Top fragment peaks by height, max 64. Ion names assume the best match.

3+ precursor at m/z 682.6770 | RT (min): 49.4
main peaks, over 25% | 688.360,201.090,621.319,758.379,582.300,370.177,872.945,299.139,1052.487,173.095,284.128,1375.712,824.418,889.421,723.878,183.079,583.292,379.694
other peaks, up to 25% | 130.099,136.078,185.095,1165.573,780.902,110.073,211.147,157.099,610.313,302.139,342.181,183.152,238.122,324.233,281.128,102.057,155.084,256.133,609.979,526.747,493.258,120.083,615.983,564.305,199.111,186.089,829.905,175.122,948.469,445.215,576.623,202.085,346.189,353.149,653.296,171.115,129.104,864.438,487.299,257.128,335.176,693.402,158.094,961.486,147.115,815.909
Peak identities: y1 +R (175.122), y3 +GN (346.189), y4 +F (493.258), y6 +GA (621.319), y7 +H (758.379), y7²⁺ (379.694), y8 +M (889.421), y8²⁺ (445.215), y9 +Y (1052.487), y9²⁺ (526.747), y10 +L (1165.573), y10²⁺ (583.292), y12 +PI (1375.712), y12²⁺ (688.360), y13²⁺ +A (723.878), y14²⁺ +N (780.902), y15²⁺ +S (824.418), y16²⁺ +P (872.945), y16³⁺ (582.300), y17³⁺ +T (615.983), b2 +EA (201.090), b3 +T (302.139), y1-NH3 (158.094), y15-NH3²⁺ (815.909), b2-H2O (183.079), b3-H2O (284.128), b7-H2O (653.296), a1 (102.057), a2 (173.095), internal-PS-CO (157.099), internal-TP-CO (171.115), internal-PI-CO (183.152), internal-PS (185.095), internal-NA (186.089), internal-TP (199.111), internal-SN (202.085), internal-PI (211.147), internal-PSN-H2O (281.128), internal-PSN (299.139), internal-PIL (324.233), internal-PSNA (370.177), internal-PILY (487.299), immonium H (110.073), immonium F (120.083), immonium Y (136.078)
Proposed sequence: EATPSNAPILYMHGAFGNR
Probability: 99%
Other candidates: nothing close
Modifications: none
Calculated monoisotopic mass: 2044.9789 Da
Error: +14.8 ppm
Observed mass: 2045.009 Da
Residues whose order the peaks leave open: E1-A2, P8-I9, G14-A15, G17-N18

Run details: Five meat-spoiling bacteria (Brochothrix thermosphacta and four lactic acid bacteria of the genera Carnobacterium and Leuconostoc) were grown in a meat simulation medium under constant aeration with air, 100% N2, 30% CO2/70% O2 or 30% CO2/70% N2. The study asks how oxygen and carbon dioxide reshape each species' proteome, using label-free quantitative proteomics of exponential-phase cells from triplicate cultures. Sample conditions: material: bacterial cells; medium: meat simulation medium; time: exponential growth phase. Digestion protease: trypsin. Precursors were fragmented using HCD; instrument: Q Exactive HF-X.